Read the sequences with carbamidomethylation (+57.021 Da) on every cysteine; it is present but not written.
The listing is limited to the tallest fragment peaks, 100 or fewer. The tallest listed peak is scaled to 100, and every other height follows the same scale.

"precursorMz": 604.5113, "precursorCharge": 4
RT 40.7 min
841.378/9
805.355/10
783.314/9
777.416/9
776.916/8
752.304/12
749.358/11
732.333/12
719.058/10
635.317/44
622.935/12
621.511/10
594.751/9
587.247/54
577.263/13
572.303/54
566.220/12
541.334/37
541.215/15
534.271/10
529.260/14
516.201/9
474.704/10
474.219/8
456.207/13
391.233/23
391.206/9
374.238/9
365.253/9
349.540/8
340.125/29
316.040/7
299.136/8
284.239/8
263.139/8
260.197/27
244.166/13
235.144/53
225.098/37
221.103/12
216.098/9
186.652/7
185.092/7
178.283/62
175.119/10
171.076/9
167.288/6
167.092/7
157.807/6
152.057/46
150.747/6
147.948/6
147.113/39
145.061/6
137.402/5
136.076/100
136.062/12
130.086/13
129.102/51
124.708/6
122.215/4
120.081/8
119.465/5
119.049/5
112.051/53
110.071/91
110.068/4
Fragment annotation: 110.071 = Imm-H; 129.102 = y1-H2O; 130.086 = y1-NH3; 147.113 = y1; 225.098 = b2; 260.197 = y2; 340.125 = b3; 374.238 = y3; 474.219 = y8-H2O²⁺; 474.704 = y8-NH3²⁺; 534.271 = y4; 566.220 = b5; 635.317 = y5; 732.333 = y6-NH3; 749.358 = y6; 752.304 = b6; 783.314 = b14²⁺
Top hit: HSDPEWHSQTTSGDTNTCNIK [0.99]
Modifications: only the fixed ones; Precursor mass error: -1.3 ppm; Matched intensity: 34%; Backbone bonds with an ion: 11 of 20; Source protein: Pericentrin (Pcnt, P48725); Position in protein: 2673-2693; Measured neutral mass: 2414.016 Da; Order taken from the database: H1-S2, P4-E5, H7-D14

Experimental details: The sample analysed here came from Mus musculus. Enzyme used for proteolysis: trypsin. MS/MS on LTQ Orbitrap, fragmentation by HCD.